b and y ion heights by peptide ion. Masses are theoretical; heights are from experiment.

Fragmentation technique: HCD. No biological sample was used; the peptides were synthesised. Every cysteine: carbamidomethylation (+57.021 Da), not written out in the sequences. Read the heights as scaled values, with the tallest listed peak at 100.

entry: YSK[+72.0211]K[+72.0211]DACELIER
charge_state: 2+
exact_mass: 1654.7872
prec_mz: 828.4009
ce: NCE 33
peaks:
  175.119: 100  # y1
  251.103: 12  # b2
  304.162: 75  # y2
  417.246: 61  # y3
  451.219: 48  # b3
  530.330: 66  # y4
  651.335: 13  # b4
  659.372: 43  # y5
  766.362: 6  # b5
  837.399: 5  # b6

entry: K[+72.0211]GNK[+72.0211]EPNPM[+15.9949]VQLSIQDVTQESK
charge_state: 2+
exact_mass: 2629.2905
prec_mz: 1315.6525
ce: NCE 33
peaks:
  147.113: 11  # y1
  234.145: 26  # y2
  258.145: 25  # b2
  372.188: 100  # b3
  491.246: 19  # y4
  572.304: 97  # b4
  592.294: 82  # y5
  691.362: 38  # y6
  701.346: 85  # b5
  806.389: 47  # y7
  859.935: 12  # y15(2+)
  912.442: 31  # b7
  934.448: 57  # y8
  1047.532: 36  # y9
  1134.562: 71  # b19(2+)
  1134.564: 71  # y10
  1247.648: 21  # y11
  1375.706: 41  # y12
  1474.775: 11  # y13
  1718.863: 36  # y15
  1929.959: 23  # y17

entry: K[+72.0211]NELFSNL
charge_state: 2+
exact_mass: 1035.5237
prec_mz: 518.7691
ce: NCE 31
peaks:
  132.102: 45  # y1
  246.145: 22  # y2
  279.150: 1  # b4(2+)
  315.166: 62  # b2
  333.177: 8  # y3
  352.684: 2  # b5(2+)
  396.200: 6  # b6(2+)
  444.209: 100  # b3
  480.245: 1  # y4
  557.293: 95  # b4
  593.329: 1  # y5
  704.361: 27  # b5
  791.393: 6  # b6
  905.436: 3  # b7

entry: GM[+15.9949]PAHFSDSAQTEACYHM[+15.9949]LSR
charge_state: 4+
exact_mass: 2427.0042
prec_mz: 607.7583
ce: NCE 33
peaks:
  175.119: 53  # y1
  205.064: 100  # b2
  262.151: 44  # y2
  330.168: 23  # y5(2+)
  373.154: 5  # b4
  375.235: 42  # y3
  411.700: 24  # y6(2+)
  473.690: 9  # b9(2+)
  509.208: 5  # b10(2+)
  510.213: 16  # b5
  522.270: 45  # y4
  591.755: 6  # y9(2+)
  657.281: 23  # b6
  659.329: 74  # y5
  722.961: 7  # b19(3+)
  744.313: 8  # b7
  822.393: 50  # y6
  842.856: 16  # y14(2+)
  859.340: 17  # b8
  946.372: 28  # b9
  1017.409: 27  # b10
  1145.468: 7  # b11